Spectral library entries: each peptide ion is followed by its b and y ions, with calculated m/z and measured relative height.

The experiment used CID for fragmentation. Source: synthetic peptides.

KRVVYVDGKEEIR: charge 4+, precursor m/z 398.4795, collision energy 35
Mz=143.105 | i=1 | ion=b2++
Mz=161.785 | i=1 | ion=b4+++
Mz=175.119 | i=4 | ion=y1
Mz=192.640 | i=1 | ion=b3++
Mz=209.126 | i=1 | ion=y3++
Mz=216.139 | i=1 | ion=b5+++
Mz=225.466 | i=1 | ion=y5+++
Mz=242.174 | i=1 | ion=b4++
Mz=244.473 | i=1 | ion=y6+++
Mz=249.162 | i=1 | ion=b6+++
Mz=273.648 | i=1 | ion=y4++
Mz=285.203 | i=1 | ion=b2
Mz=287.504 | i=1 | ion=b7+++
Mz=288.203 | i=10 | ion=y2
Mz=306.512 | i=1 | ion=b8+++
Mz=315.838 | i=7 | ion=y8+++
Mz=323.705 | i=2 | ion=b5++
Mz=337.695 | i=6 | ion=y5++
Mz=349.210 | i=1 | ion=b9+++
Mz=366.206 | i=100 | ion=y6++
Mz=370.193 | i=4 | ion=y9+++
Mz=373.240 | i=3 | ion=b6++
Mz=384.272 | i=1 | ion=b3
Mz=403.215 | i=1 | ion=y10+++
Mz=417.246 | i=6 | ion=y3
Mz=423.719 | i=30 | ion=y7++
Mz=430.753 | i=31 | ion=b7++
Mz=435.238 | i=3 | ion=b11+++
Mz=436.238 | i=1 | ion=y11+++
Mz=459.264 | i=1 | ion=b8++
Mz=472.933 | i=21 | ion=b12+++
Mz=473.254 | i=21 | ion=y8++
Mz=483.340 | i=2 | ion=b4
Mz=488.272 | i=4 | ion=y12+++
Mz=523.311 | i=4 | ion=b9++
Mz=546.288 | i=14 | ion=y4
Mz=554.785 | i=13 | ion=y9++
Mz=587.833 | i=1 | ion=b10++
Mz=604.320 | i=1 | ion=y10++
Mz=646.404 | i=1 | ion=b5
Mz=652.354 | i=1 | ion=b11++
Mz=653.854 | i=1 | ion=y11++
Mz=674.383 | i=1 | ion=y5
Mz=731.405 | i=1 | ion=y6
Mz=745.472 | i=1 | ion=b6
Mz=846.432 | i=1 | ion=y7
Mz=860.499 | i=1 | ion=b7
Mz=917.520 | i=1 | ion=b8
Mz=945.500 | i=1 | ion=y8
Mz=1108.563 | i=1 | ion=y9

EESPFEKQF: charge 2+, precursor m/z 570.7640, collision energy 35
Mz=166.086 | i=27 | ion=y1
Mz=259.092 | i=18 | ion=b2
Mz=276.145 | i=15 | ion=y4++
Mz=294.145 | i=19 | ion=y2
Mz=346.124 | i=12 | ion=b3
Mz=349.679 | i=2 | ion=y5++
Mz=398.205 | i=100 | ion=y6++
Mz=422.240 | i=93 | ion=y3
Mz=424.195 | i=8 | ion=b7++
Mz=441.721 | i=63 | ion=y7++
Mz=443.177 | i=2 | ion=b4
Mz=488.225 | i=51 | ion=b8++
Mz=506.243 | i=3 | ion=y8++
Mz=551.282 | i=35 | ion=y4
Mz=590.246 | i=3 | ion=b5
Mz=698.351 | i=9 | ion=y5
Mz=719.288 | i=13 | ion=b6
Mz=795.404 | i=71 | ion=y6
Mz=847.383 | i=23 | ion=b7
Mz=882.436 | i=53 | ion=y7
Mz=975.442 | i=28 | ion=b8

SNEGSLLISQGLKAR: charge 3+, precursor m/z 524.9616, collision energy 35
Mz=175.119 | i=1 | ion=y1
Mz=202.082 | i=10 | ion=b2
Mz=244.171 | i=1 | ion=y4++
Mz=246.156 | i=1 | ion=y2
Mz=272.682 | i=1 | ion=y5++
Mz=331.125 | i=7 | ion=b3
Mz=336.711 | i=2 | ion=y6++
Mz=374.251 | i=1 | ion=y3
Mz=380.227 | i=11 | ion=y7++
Mz=388.146 | i=1 | ion=b4
Mz=436.769 | i=20 | ion=y8++
Mz=475.178 | i=3 | ion=b5
Mz=487.335 | i=2 | ion=y4
Mz=493.311 | i=31 | ion=y9++
Mz=544.357 | i=2 | ion=y5
Mz=549.853 | i=27 | ion=y10++
Mz=588.262 | i=2 | ion=b6
Mz=593.369 | i=18 | ion=y11++
Mz=621.880 | i=46 | ion=y12++
Mz=664.364 | i=1 | ion=b13++
Mz=672.415 | i=4 | ion=y6
Mz=686.401 | i=100 | ion=y13++
Mz=701.346 | i=2 | ion=b7
Mz=743.423 | i=2 | ion=y14++
Mz=759.447 | i=1 | ion=y7
Mz=814.430 | i=1 | ion=b8
Mz=872.531 | i=1 | ion=y8
Mz=901.463 | i=1 | ion=b9
Mz=1029.521 | i=1 | ion=b10
Mz=1185.731 | i=1 | ion=y11